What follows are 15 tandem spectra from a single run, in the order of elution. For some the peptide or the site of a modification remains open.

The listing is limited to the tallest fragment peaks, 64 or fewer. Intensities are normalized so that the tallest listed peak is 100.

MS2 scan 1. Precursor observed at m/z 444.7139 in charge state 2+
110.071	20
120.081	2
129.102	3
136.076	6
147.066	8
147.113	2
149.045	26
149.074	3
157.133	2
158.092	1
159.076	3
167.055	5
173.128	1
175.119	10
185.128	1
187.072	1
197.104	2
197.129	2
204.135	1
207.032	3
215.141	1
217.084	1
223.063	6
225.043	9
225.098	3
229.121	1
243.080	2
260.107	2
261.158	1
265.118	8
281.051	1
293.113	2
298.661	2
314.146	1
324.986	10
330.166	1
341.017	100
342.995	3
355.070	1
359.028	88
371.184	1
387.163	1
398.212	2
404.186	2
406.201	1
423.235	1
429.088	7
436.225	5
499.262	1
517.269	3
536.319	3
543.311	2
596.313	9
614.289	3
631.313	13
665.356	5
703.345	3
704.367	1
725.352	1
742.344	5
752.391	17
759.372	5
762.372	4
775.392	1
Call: YEPTHGGK [90%]
Monoisotopic mass: 887.4137 Da | Protein's organism: Bos taurus | Observed mass: 887.413 Da | Stretches of unproven order: none
Peak annotations: {"y1": 147.113, "y2": 204.135, "y3": 261.158, "y4": 398.212, "y5": 499.262, "y6": 596.313, "y6++": 298.661, "y7": 725.352, "b2": 293.113, "y1-H2O": 129.102, "a2": 265.118, "H immonium": 110.071, "Y immonium": 136.076}

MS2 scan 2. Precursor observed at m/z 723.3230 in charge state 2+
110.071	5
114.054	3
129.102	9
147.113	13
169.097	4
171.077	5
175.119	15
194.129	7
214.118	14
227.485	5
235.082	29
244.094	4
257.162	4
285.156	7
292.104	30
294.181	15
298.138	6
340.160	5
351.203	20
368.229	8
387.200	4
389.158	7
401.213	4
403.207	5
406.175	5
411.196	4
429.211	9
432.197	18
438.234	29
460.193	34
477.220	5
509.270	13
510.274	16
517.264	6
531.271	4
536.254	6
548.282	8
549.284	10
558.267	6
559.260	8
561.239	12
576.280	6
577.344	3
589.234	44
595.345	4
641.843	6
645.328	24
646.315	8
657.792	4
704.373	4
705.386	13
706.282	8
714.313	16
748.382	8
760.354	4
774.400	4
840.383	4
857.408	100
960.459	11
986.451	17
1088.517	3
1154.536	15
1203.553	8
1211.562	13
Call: HN(-nh3)GPAEPDGAAEAAR [75%]; or other [25%]
Observed mass: 1444.631 Da
Peak annotations: {"y1": 175.119, "y7": 645.328, "y8": 760.354, "y9": 857.408, "y9++": 429.211, "y10": 986.451, "y12": 1154.536, "y13": 1211.562, "b2": 235.082, "b3": 292.104, "b4": 389.158, "b5": 460.193, "b6": 589.234, "y9-NH3": 840.383, "a5": 432.197, "a6": 561.239, "p-H2O++": 714.313, "internal-PA": 169.097, "internal-DGA": 244.094, "internal-PAE": 298.138, "H immonium": 110.071}

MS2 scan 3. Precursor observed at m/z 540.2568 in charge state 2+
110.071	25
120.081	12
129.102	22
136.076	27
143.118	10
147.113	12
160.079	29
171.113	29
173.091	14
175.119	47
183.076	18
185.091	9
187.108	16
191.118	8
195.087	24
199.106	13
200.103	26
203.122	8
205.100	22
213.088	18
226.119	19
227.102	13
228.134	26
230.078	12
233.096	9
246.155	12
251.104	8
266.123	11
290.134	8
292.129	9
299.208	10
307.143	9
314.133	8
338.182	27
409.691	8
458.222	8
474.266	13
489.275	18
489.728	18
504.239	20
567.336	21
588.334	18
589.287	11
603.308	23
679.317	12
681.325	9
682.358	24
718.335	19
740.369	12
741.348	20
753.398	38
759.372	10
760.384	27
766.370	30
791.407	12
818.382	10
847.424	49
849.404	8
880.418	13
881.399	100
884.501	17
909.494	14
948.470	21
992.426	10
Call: MTSGDVLSNR [75%]; or other [25%]
Observed mass: 1078.499 Da
Peak annotations: {"y1": 175.119, "y4": 489.275, "y7": 760.384, "y8": 847.424, "y9": 948.470, "b2": 233.096, "a2": 205.100, "a3": 292.129}

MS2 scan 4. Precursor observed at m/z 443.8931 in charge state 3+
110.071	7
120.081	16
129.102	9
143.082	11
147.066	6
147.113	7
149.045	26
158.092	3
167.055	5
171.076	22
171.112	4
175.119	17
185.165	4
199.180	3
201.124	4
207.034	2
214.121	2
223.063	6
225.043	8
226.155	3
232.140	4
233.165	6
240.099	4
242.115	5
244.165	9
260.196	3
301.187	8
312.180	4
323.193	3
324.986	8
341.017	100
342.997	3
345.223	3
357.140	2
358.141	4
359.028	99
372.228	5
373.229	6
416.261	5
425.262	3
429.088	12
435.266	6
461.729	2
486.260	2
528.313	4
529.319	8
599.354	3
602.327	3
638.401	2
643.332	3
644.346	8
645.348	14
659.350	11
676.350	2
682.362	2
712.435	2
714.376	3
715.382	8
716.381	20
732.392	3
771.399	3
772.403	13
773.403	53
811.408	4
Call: FLEQEEQLHR via the M+1 peak [65%]; or other [35%]
Observed mass: 1328.657 Da (M+1 peak)
Peak annotations: {"y1": 175.119, "y2": 312.180, "y3": 425.262, "y5": 682.362, "y6": 811.408, "y1-NH3": 158.092, "a2": 233.165, "H immonium": 110.071, "F immonium": 120.081}

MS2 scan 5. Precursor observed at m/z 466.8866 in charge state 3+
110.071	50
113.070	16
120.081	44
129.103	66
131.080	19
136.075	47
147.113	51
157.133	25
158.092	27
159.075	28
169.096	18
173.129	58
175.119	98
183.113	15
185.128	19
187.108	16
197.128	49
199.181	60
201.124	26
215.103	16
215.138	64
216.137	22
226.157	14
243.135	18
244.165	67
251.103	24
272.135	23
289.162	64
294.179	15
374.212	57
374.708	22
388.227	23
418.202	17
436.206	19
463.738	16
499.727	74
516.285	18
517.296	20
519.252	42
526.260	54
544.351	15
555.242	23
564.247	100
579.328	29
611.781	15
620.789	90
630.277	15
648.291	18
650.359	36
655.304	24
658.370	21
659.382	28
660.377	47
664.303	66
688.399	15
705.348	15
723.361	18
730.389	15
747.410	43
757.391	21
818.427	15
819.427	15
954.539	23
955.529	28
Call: ASLEGSLAETENR + a sodium ion in place of a proton (+21.982 Da) (site open) [90%]
Observed mass: 1397.638 Da
Peak annotations: {"y1": 175.119, "y2": 289.162, "y3": 418.202, "y4": 519.252, "y5": 648.291, "y10++": 564.247, "y11++": 620.789, "y12++": 664.303, "b2": 159.075, "y1-NH3": 158.092, "y2-NH3": 272.135, "y5-H2O": 630.277, "y10-H2O++": 555.242, "y11-H2O++": 611.781, "y12-H2O++": 655.304, "a2": 131.080, "a3": 244.165}

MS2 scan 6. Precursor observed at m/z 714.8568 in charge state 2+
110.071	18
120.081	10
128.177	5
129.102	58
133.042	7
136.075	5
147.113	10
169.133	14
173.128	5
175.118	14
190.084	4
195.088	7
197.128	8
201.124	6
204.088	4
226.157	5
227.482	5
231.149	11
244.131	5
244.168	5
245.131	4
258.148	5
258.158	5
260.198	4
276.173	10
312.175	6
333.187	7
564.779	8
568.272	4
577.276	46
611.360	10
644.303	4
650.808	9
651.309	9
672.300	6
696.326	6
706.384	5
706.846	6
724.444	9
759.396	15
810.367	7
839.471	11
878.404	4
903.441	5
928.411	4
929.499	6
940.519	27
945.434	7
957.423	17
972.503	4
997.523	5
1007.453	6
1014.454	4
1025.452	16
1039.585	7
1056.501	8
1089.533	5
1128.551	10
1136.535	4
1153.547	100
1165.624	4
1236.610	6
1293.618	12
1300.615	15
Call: KFPVFNPATEEK with a sodium ion in place of a proton (+21.982 Da) (unlocalised) [90%]
Protein's organism: Bos taurus | Observed mass: 1427.699 Da
Peak annotations: {"y1": 147.113, "y6": 696.326, "y7": 810.367, "y8": 957.423, "y9": 1056.501, "y11": 1300.615, "y11++": 650.808, "b2": 276.173, "b10": 1153.547, "b10++": 577.276, "y1-H2O": 129.102, "y2-H2O": 258.148, "b2-H2O": 258.158, "b10-NH3": 1136.535, "b10-H2O++": 568.272, "F immonium": 120.081, "y11++ isotope": 651.309}

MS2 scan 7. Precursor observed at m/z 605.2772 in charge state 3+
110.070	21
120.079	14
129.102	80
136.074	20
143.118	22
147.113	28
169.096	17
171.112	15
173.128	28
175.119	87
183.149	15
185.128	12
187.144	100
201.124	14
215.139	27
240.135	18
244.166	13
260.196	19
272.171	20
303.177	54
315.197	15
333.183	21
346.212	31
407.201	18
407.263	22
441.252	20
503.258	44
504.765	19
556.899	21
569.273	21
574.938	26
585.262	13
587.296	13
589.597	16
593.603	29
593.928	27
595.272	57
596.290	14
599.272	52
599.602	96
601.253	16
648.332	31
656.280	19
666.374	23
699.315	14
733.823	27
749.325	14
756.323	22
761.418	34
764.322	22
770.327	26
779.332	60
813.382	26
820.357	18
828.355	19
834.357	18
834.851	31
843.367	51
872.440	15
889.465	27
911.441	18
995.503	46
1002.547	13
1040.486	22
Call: no peptide assigned
Observed mass: 1812.810 Da

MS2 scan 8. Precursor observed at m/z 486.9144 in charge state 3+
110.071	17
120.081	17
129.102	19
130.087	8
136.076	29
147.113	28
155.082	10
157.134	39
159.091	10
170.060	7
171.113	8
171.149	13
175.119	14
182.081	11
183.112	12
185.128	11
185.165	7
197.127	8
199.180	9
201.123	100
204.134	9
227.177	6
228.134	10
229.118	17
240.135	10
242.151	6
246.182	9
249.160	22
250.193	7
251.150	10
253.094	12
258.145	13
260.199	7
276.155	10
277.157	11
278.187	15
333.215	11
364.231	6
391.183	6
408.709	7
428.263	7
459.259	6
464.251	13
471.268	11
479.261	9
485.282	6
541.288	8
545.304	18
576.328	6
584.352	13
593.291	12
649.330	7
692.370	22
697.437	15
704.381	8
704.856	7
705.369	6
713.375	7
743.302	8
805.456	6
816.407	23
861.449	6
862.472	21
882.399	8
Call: LLHDYQ(-nh3)ELMSVK [70%]; or other [30%]
Observed mass: 1457.721 Da
Peak annotations: {"y1": 147.113, "y2": 246.182, "y3": 333.215, "y4": 464.251, "b2": 227.177, "b3": 364.231, "b4": 479.261, "b4++": 240.135, "b7": 882.399, "y1-H2O": 129.102, "y1-NH3": 130.087, "a2": 199.180, "H immonium": 110.071, "Y immonium": 136.076}

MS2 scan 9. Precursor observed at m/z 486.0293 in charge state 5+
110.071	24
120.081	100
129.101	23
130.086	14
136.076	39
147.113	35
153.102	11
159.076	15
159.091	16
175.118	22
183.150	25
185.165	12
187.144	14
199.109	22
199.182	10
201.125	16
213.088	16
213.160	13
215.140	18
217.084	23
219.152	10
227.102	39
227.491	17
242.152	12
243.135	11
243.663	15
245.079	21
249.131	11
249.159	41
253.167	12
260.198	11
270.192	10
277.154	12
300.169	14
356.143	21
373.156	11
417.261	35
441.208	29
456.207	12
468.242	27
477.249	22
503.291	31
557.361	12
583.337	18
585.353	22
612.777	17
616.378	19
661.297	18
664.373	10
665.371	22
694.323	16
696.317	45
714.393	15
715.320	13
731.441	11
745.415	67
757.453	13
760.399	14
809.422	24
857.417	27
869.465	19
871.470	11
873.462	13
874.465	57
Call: LRFPAEDEFPDLSGHNN(deam)HMAK [45%]; or LRFPAEDEFPDLSGHN(deam)NHMAK [40%]; or other [15%]
Protein's organism: Bos taurus | Observed mass: 2425.110 Da
Peak annotations (top candidate): {"y1": 147.113, "y6": 715.320, "y11++": 612.777, "y12++": 661.297, "y12+++": 441.208, "b2": 270.192, "b3": 417.261, "b5": 585.353, "b6": 714.393, "y1-H2O": 129.101, "y1-NH3": 130.086, "y2-NH3": 201.125, "y4-H2O": 468.242, "b2-NH3": 253.167, "H immonium": 110.071, "F immonium": 120.081}

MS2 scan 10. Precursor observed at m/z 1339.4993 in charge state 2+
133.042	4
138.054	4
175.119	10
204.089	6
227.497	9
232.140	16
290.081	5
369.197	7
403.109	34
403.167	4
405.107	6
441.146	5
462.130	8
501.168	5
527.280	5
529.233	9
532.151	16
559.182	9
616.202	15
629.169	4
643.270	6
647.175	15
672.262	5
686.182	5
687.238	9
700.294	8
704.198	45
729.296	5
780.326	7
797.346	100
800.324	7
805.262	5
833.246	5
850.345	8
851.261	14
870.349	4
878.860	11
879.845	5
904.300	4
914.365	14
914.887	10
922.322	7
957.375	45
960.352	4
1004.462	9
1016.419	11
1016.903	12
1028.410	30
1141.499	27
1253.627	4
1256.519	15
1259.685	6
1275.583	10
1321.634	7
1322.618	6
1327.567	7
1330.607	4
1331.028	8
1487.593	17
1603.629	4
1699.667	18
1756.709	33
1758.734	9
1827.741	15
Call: C(pyrocam)VC(cam)EDGFAGPDC(cam)ADLAC(cam)PGNC(cam)HGR [75%]; or other [25%]
Observed mass: 2676.984 Da
Peak annotations: {"y1": 175.119, "y2": 232.140, "y3": 369.197, "y4": 529.233, "y5": 643.270, "y6": 700.294, "y7": 797.346, "y8": 957.375, "y9": 1028.410, "y10": 1141.499, "y11": 1256.519, "y12": 1327.567, "y13": 1487.593, "y15": 1699.667, "y15++": 850.345, "y16": 1756.709, "y16++": 878.860, "y17": 1827.741, "y17++": 914.365, "y19++": 1016.419, "b3": 403.109, "b4": 532.151, "b5": 647.175, "b6": 704.198, "b7": 851.261, "b8": 922.322, "y7-NH3": 780.326, "y16-NH3++": 870.349, "b5-H2O": 629.169, "b6-H2O": 686.182, "b7-H2O": 833.246, "b8-H2O": 904.300, "internal-C(cam)E": 290.081, "internal-C(cam)ED": 405.107, "internal-C(cam)EDG": 462.130, "internal-PDC(cam)AD": 559.182, "internal-PDC(cam)ADL": 672.262, "C(cam) immonium": 133.042}

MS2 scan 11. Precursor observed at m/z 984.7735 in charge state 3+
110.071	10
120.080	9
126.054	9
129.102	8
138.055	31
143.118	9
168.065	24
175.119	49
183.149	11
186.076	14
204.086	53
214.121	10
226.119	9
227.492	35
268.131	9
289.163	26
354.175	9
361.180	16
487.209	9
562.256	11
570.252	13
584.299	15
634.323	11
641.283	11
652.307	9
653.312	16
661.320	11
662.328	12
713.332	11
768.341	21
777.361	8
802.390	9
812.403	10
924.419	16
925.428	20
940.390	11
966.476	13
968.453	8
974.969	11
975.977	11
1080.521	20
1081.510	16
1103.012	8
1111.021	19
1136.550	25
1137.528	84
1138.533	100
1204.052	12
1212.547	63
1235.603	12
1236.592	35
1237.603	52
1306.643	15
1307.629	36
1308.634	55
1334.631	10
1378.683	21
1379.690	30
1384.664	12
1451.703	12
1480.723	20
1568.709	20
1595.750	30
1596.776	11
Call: METPFYGDEALSGLGGGGSSSGGGGSFASPGR via the M+3 peak [35%]; or other [65%]
Observed mass: 2951.299 Da (M+3 peak)
Peak annotations: {"y1": 175.119, "y6": 634.323, "y7++": 361.180, "y13++": 562.256, "b15": 1568.709, "F immonium": 120.080}

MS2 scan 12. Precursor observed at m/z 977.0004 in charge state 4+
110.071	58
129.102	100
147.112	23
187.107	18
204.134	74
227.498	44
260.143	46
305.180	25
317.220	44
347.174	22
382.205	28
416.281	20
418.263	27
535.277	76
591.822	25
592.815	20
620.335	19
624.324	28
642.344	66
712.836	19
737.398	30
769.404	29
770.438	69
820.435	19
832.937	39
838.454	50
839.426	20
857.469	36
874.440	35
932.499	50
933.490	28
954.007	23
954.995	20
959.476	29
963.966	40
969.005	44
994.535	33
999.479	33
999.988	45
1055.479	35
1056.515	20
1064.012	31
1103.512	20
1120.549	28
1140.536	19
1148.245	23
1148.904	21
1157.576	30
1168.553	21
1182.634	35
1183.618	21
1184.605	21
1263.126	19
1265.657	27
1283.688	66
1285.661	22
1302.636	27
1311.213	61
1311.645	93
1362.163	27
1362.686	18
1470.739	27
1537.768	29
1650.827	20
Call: VSMKPEFLHLTPGVQLEAGGDNLGQQYHSPQEVIGK via the M+1 peak [90%]
Monoisotopic mass: 3902.9625 Da | Protein's organism: Bos taurus | Observed mass: 3903.972 Da (M+1 peak) | Stretches of unproven order: V1-S2, M3-L8, P12-Q15, G19-L23, G24-Q25, P30-E32
Peak annotations: {"y1": 147.112, "y2": 204.134, "y3": 317.220, "y4": 416.281, "y7": 770.438, "y8": 857.469, "y9": 994.535, "y10": 1157.576, "y11": 1285.661, "y13": 1470.739, "y18++": 963.966, "y19++": 999.479, "y20++": 1064.012, "y21++": 1120.549, "y25+++": 874.440, "b2": 187.107, "b8": 932.499, "b9++": 535.277, "b10": 1182.634, "b10++": 591.822, "b11": 1283.688, "b11++": 642.344, "b15++": 832.937, "b17++": 954.007, "y1-H2O": 129.102, "y20-NH3++": 1055.479, "y25-NH3++": 1302.636, "b11-H2O": 1265.657, "internal-MK": 260.143, "internal-SMK": 347.174, "internal-PGVQ": 382.205, "internal-PEFLHL": 737.398, "H immonium": 110.071, "y19++ isotope": 999.988}

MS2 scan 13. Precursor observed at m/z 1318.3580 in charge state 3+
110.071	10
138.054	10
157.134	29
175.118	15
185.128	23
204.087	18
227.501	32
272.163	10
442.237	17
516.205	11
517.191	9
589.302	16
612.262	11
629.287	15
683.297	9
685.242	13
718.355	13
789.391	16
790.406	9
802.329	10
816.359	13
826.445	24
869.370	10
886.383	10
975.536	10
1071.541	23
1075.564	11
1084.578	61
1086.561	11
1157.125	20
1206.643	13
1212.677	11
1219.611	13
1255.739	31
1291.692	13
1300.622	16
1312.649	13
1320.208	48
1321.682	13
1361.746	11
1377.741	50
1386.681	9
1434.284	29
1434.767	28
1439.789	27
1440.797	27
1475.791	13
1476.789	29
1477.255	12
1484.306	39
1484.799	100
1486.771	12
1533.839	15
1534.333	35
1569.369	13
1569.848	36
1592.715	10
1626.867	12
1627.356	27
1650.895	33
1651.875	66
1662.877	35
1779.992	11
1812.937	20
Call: AISNNEADAVTLDGGLVYEAGLKPN(deam)NLKPVVAEFHGTK [65%]; or AISNNEADAVTLDGGLVYEAGLKPNN(deam)LKPVVAEFHGTK [20%]
Protein's organism: Bos taurus | Observed mass: 3952.052 Da
Peak annotations (top candidate): {"y4": 442.237, "y5": 589.302, "y6": 718.355, "y7": 789.391, "y10": 1084.578, "y11": 1212.677, "y13": 1439.789, "y15": 1651.875, "y15++": 826.445, "y16": 1779.992, "y18++": 975.536, "y20++": 1075.564, "y21++": 1157.125, "y22++": 1206.643, "y24++": 1291.692, "y25++": 1320.208, "y26++": 1377.741, "y27++": 1434.284, "y28++": 1484.799, "y29++": 1534.333, "y30++": 1569.848, "y31++": 1627.356, "y32++": 1662.877, "b2": 185.128, "b3": 272.163, "b6": 629.287, "b9": 886.383, "y28-H2O++": 1475.791, "b6-NH3": 612.262, "b7-NH3": 683.297, "b9-NH3": 869.370, "a2": 157.134, "p-NH3+++": 1312.649, "H immonium": 110.071, "y13 isotope": 1440.797}

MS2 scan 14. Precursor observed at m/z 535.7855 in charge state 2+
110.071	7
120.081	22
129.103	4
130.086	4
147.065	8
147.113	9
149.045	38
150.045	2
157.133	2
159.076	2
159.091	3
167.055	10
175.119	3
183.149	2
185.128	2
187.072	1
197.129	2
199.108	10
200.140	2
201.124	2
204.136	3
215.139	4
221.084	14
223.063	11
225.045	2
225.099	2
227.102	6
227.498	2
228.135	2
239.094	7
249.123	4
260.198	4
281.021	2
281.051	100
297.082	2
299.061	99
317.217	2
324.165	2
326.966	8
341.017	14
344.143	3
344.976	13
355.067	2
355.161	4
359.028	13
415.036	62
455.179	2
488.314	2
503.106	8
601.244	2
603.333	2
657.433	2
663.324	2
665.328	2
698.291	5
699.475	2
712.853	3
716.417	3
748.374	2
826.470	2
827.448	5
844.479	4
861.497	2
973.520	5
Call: PEQLDDILK [90%]
Monoisotopic mass: 1069.5655 Da | Protein's organism: Bos taurus | Observed mass: 1069.556 Da | Stretches of unproven order: none
Peak annotations: {"y1": 147.113, "y2": 260.198, "y5": 603.333, "y6": 716.417, "y7": 844.479, "y8": 973.520, "b2": 227.102, "b3": 355.161, "b6": 698.291, "y1-H2O": 129.103, "y1-NH3": 130.086, "y7-H2O": 826.470, "y7-NH3": 827.448, "a2": 199.108}

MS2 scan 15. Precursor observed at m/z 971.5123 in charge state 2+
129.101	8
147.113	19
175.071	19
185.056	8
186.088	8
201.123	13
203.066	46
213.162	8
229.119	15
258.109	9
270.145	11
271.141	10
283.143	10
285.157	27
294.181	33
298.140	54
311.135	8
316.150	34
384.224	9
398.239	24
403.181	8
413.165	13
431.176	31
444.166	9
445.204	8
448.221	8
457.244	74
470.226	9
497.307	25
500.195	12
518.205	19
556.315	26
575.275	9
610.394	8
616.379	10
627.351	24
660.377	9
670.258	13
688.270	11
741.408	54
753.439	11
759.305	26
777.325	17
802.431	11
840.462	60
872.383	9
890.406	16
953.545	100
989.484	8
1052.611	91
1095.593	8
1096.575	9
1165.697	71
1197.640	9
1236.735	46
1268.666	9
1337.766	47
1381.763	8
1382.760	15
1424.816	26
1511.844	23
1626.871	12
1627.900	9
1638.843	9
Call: DSLDSSTALVLVNAVYFK [75%]; or other [25%]
Observed mass: 1941.010 Da
Peak annotations: {"y1": 147.113, "y2": 294.181, "y3": 457.244, "y4": 556.315, "y5": 627.351, "y7": 840.462, "y8": 953.545, "y9": 1052.611, "y10": 1165.697, "y11": 1236.735, "y13": 1424.816, "y14": 1511.844, "y15": 1626.871, "b2": 203.066, "b3": 316.150, "b4": 431.176, "b5": 518.205, "b8": 777.325, "b9": 890.406, "b10": 989.484, "y1-H2O": 129.101, "b2-H2O": 185.056, "b3-H2O": 298.140, "b4-H2O": 413.165, "b5-H2O": 500.195, "a2": 175.071, "a4": 403.181, "internal-NA": 186.088, "internal-SL": 201.123, "internal-LD": 229.119, "internal-VNA": 285.157, "internal-VNAV": 384.224, "internal-LVNA": 398.239, "internal-NAVY": 448.221}

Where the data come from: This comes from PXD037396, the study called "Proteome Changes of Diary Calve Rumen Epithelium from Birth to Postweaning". Sample organism: Bos taurus. The proteins were cleaved with trypsin. Mass spectrometer Q Exactive HF, fragmentation HCD.